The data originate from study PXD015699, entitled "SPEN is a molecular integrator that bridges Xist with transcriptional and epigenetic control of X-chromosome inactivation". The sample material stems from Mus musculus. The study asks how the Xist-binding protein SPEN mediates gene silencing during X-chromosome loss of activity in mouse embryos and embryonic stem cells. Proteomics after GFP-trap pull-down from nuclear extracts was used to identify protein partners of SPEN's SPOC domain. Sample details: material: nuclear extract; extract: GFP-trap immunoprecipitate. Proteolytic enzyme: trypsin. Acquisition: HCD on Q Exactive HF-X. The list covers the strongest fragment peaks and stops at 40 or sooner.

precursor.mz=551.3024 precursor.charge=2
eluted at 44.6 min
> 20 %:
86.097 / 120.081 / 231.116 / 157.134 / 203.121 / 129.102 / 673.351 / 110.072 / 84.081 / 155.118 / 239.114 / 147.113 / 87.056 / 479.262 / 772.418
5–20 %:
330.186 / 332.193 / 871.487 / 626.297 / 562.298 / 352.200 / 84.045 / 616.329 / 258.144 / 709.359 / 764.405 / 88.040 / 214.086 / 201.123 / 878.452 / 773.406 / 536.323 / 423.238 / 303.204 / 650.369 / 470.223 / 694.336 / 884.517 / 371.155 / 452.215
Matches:
1. VMVVGPTDVGK (confidence 0.99)
PTMs: none; Formula: C48H84N12O15S; Monoisotopic mass: 1100.5900 Da; Explained intensity: 40%; From protein: Polyribonucleotide 5'-hydroxyl-kinase Clp1 (Clp1, Q99LI9); Residues the ladder does not order: V1-M2, P6-D8, V9-G10
Fragment ions:
- 84.081: Imm-K-NH3
- 88.040: Imm-D
- 129.102: y1-H2O+
- 147.113: y1+
- 203.121: a2+
- 231.116: b2+
- 303.204: y3+
- 330.186: b3+
- 371.155: internal-GPTD
- 470.223: internal-PTDVG
- 616.329: y6+
- 673.351: y7+
- 772.418: y8+
- 871.487: y9+